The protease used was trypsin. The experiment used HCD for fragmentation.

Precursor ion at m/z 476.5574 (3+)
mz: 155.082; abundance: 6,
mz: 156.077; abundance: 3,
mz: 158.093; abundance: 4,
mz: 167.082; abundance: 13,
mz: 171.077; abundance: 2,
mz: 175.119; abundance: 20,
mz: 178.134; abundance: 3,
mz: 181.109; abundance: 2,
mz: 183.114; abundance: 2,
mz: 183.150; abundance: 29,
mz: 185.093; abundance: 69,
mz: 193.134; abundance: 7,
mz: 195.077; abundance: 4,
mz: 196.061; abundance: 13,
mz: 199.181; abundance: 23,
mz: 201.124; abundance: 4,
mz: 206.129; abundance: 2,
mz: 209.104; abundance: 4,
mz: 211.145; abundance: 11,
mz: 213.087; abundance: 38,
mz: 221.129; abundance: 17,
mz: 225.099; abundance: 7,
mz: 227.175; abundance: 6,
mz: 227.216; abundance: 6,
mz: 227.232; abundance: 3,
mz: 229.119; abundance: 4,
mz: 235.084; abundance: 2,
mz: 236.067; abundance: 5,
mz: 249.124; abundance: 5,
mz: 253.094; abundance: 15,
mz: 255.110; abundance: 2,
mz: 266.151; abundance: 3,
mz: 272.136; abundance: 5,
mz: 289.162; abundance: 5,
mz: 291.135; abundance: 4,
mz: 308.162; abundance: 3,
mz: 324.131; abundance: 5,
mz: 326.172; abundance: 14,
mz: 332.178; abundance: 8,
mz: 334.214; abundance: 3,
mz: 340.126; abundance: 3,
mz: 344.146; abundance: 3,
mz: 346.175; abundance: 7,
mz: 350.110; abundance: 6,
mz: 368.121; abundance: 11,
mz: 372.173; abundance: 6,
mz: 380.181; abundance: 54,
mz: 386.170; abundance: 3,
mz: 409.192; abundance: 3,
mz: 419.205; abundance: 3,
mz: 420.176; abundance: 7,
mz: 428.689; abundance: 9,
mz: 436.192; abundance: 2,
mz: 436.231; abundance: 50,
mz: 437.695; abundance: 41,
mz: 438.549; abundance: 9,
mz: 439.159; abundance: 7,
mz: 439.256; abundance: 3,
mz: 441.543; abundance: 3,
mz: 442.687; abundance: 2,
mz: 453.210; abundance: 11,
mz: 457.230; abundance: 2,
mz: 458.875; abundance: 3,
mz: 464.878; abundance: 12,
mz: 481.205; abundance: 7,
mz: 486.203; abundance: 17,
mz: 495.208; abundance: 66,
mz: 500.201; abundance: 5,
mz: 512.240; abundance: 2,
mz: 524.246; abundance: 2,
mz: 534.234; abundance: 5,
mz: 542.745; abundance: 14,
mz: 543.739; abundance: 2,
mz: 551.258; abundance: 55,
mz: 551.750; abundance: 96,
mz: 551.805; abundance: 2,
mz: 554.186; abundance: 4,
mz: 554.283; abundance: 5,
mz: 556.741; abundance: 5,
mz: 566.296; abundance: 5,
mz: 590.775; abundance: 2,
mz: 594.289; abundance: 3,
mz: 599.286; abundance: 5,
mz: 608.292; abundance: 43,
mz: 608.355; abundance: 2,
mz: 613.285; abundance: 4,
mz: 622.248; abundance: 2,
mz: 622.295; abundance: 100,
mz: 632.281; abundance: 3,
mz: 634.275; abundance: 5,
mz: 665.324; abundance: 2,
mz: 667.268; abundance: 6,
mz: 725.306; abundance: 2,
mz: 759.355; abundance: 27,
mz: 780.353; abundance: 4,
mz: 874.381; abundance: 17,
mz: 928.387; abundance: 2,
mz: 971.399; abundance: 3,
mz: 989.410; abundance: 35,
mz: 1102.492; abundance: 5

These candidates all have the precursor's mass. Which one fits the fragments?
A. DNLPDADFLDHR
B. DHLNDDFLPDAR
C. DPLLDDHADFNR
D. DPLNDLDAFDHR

Answer: C (DPLLDDHADFNR). In terms of matched b and y ions, the counts are 1 for A, 3 for B, 18 for C and 6 for D.

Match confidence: 0.99
Explained peaks: 175.12 -> y1 | 289.16 -> y2 | 436.23 -> y3 | 551.26 -> y4 | 622.30 -> y5 | 759.36 -> y6 | 380.18 -> y6++ | 874.38 -> y7 | 437.70 -> y7++ | 989.41 -> y8 | 495.21 -> y8++ | 1102.49 -> y9 | 551.75 -> y9++ | 608.29 -> y10++ | 213.09 -> b2 | 326.17 -> b3 | 439.26 -> b4 | 554.28 -> b5 | 158.09 -> y1-NH3 | 272.14 -> y2-NH3 | 419.21 -> y3-NH3 | 534.23 -> y4-NH3 | 428.69 -> y7-H2O++ | 971.40 -> y8-H2O | 486.20 -> y8-H2O++ | 542.75 -> y9-H2O++ | 599.29 -> y10-H2O++ | 195.08 -> b2-H2O | 308.16 -> b3-H2O | 185.09 -> a2 | 181.11 -> int HA-CO | 183.15 -> int PL-CO | 199.18 -> int LL-CO | 201.12 -> int LD-CO | 209.10 -> int HA | 211.15 -> int PL | 225.10 -> int DH-CO | 227.18 -> int LL | 229.12 -> int LD | 253.09 -> int DH | 324.13 -> int DHA | 344.15 -> int LDD | 368.12 -> int DDH | 439.16 -> int DDHA | 457.23 -> int LLDD | 481.21 -> int LDDH